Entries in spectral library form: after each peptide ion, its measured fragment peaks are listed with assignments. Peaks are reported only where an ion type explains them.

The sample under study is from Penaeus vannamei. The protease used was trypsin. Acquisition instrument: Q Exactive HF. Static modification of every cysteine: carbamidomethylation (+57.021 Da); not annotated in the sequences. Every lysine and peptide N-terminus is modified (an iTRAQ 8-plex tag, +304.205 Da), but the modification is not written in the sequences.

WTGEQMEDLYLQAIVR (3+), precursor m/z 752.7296
101.071 <337> (imm. Q)
102.055 <302> (imm. E)
104.053 <409> (imm. M)
136.076 <999> (imm. Y)
175.119 <514> (y1)
274.187 <254> (y2)
305.210 <415> (whole tag)
458.308 <474> (y4)
491.290 <558> (b1)
586.367 <715> (y5)
699.451 <866> (y6)
778.397 <376> (b4)
862.515 <933> (y7)
906.462 <627> (b5)
1090.627 <267> (y9)
1281.569 <484> (b8)
Conf.: 0.99

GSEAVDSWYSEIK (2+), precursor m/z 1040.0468
136.076 <249> (imm. Y)
159.091 <226> (imm. W)
305.210 <261> (whole tag)
362.231 <328> (b1)
449.264 <166> (b2)
451.316 <999> (y1)
564.401 <307> (y2)
578.307 <389> (b3)
649.344 <460> (b4)
748.414 <350> (b5)
780.475 <207> (y4)
863.439 <666> (b6)
932.461 <121> (b7-H2O)
943.543 <149> (y5)
950.475 <291> (b7)
1031.047 <125> (precursor-H2O^2)
1118.541 <127> (b8-H2O)
1136.552 <148> (b8)
1216.649 <188> (y7)
1299.611 <152> (b9)
1331.681 <103> (y8)
1515.692 <153> (b11)
Conf.: 0.99